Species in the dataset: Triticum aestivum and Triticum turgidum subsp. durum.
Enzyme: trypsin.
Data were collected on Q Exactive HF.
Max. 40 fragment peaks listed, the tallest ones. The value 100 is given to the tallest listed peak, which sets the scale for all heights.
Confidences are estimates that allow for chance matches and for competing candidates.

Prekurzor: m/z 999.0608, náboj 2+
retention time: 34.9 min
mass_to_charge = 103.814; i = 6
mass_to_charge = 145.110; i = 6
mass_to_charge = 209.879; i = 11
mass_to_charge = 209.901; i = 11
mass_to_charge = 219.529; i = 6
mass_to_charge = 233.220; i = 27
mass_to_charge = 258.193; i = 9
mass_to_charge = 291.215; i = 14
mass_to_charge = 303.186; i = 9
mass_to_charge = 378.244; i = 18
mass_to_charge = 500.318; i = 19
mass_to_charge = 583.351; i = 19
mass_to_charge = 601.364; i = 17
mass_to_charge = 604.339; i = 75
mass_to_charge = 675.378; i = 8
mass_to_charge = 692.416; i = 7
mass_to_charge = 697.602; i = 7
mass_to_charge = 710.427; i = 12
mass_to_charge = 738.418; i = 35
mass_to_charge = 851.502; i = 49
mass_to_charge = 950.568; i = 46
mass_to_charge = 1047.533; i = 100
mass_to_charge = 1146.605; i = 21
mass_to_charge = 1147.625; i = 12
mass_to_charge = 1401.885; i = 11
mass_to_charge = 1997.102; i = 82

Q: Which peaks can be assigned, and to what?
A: y1 +K[+144.1021] at 291.215; y2 +S at 378.244; y4 +PE at 604.339; y5 +A at 675.378; y9 at 1047.533; y10 +V at 1146.605; b1 +[+144.1021]-L at 258.193; b3 +LE at 500.318; b4 +T at 601.364; b5 +H at 738.418; b6 +L at 851.502; b7 +V at 950.568; b4-H2O at 583.351; a5 at 710.427; p at 1997.102; cleaved tag at 145.110

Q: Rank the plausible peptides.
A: [+144.1021]-LLETHLVPSSTAPESK[+144.1021]
Probability correct: 99%
Other candidates: nothing close